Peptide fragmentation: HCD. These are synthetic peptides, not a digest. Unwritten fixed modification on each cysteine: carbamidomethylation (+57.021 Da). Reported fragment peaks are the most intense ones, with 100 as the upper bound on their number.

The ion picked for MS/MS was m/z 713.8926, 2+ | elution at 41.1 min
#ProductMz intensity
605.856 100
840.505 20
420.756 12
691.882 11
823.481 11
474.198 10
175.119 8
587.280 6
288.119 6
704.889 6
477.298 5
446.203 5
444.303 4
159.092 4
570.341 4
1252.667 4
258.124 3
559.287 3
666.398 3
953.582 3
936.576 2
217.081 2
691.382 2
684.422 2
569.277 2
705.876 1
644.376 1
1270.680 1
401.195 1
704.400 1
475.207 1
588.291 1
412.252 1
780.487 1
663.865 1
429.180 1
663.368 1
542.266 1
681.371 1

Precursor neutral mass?
Neutral mass = 2 × (m/z − 1.00728) = 1425.771 Da.

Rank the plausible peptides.
TDAWLPVAELRR
Probability correct: 0.99

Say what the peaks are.
W immonium 159.092; y1 175.119; b2 217.081; internal-AW 258.124; b3 288.119; y7^2 420.756; y3 444.303; a4 446.203; b4 474.198; y8^2 477.298; a5 559.287; b5-H2O 569.277; y9^2 570.341; b5 587.280; y10^2 605.856; y11^2 663.368; y11^2 iso1 663.865; internal-PVAELR 666.398; prec-H2O^2 704.889; y7-NH3 823.481; y7 840.505; y8 953.582; b11 1252.667

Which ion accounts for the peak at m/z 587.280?
The ion b5 accounts for m/z 587.280: the first 5 residues (TDAWL), charge 1+.

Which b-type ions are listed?
b2, b3, b4, b5 and b11.